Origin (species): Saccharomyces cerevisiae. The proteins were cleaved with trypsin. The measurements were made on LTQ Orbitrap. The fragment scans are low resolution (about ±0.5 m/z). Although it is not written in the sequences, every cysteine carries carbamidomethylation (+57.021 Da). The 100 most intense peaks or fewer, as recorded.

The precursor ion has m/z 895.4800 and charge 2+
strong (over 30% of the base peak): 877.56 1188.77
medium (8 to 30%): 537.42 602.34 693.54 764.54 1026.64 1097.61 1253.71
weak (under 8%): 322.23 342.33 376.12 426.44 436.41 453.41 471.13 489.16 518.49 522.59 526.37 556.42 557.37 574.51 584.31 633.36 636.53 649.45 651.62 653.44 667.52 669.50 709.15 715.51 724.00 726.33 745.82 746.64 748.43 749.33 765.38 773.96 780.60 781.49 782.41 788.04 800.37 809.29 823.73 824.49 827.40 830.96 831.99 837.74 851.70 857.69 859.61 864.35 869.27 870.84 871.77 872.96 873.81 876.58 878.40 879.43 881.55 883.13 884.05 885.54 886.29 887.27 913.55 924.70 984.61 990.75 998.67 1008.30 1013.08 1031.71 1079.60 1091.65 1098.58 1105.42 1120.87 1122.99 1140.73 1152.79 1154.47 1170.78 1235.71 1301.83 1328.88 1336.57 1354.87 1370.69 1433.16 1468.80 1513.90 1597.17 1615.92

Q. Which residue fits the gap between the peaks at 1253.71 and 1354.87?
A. The gap is 101.16, which matches threonine (T), residue mass 101.05.

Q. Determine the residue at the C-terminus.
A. R, that is, arginine.

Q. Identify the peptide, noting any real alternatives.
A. LDEMLPTILAGVTNFR
How sure: 99%

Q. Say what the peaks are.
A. 436.41 y3, 489.16 b4, 537.42 y4, 574.51 a5, 584.31 b5-18, 602.34 b5, 636.53 y5, 693.54 y6, 764.54 y7, 765.38 y7 13C, 877.56 y8, 878.40 y8 13C, 913.55 b8, 990.75 y9, 1026.64 b9, 1079.60 b10-18, 1097.61 b10, 1098.58 b10 13C, 1154.47 b11, 1170.78 y11-18, 1188.77 y11, 1235.71 b12-18, 1253.71 b12, 1301.83 y12, 1354.87 b13, 1468.80 b14, 1615.92 b15

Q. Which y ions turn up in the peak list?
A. y3, y4, y5, y6, y7, y8, y9, y11 and y12.

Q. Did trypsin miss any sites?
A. No missed sites.

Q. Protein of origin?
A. eIF-2-alpha kinase activator GCN1 (GCN1, P33892), residues 1682 to 1697.